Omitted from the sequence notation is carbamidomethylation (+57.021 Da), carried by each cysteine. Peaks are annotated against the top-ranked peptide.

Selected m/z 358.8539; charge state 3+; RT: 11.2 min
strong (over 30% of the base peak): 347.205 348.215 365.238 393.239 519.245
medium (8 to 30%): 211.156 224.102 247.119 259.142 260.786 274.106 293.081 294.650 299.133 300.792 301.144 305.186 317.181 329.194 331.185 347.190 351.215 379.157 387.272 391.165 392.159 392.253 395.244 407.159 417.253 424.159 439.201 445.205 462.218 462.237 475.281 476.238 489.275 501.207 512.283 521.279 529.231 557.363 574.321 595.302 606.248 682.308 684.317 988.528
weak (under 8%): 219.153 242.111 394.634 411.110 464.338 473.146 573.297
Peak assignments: 347.205 y3, 462.237 y4, 519.245 y5, 682.308 y6, 393.239 b3, 259.142 y2-NH3, 329.194 y3-H2O, 445.205 y4-NH3, 595.302 b5-H2O, 365.238 a3, 407.159 int(YGDA)
Potential peptides:
1. RVHYGDATR, confident, 99%
Modified residues: none
Elemental formula: C45H71N17O14
Calculated monoisotopic mass: 1073.5366 Da
Error: +3.0 ppm
Backbone bonds with an ion: 4 of 8
Protein match: Glutathione-regulated potassium-efflux system protein kefB (kefB, A0A0H3C409)
Location: 459-467
Species: Caulobacter vibrioides
Neutral mass: 1073.540 Da
Stretches of unproven order: R1-H3, A7-R9

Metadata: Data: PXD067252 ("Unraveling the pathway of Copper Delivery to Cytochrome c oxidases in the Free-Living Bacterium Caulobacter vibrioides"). The analysed material came from Caulobacter vibrioides NA1000. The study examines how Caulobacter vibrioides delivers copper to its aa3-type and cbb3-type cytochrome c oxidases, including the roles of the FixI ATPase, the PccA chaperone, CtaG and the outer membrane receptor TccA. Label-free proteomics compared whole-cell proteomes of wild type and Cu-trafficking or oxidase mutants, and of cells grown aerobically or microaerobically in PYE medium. Sample details: strain: NA1000; material: whole cells. Peptides were generated by digestion with trypsin. Acquisition was done on timsTOF Pro.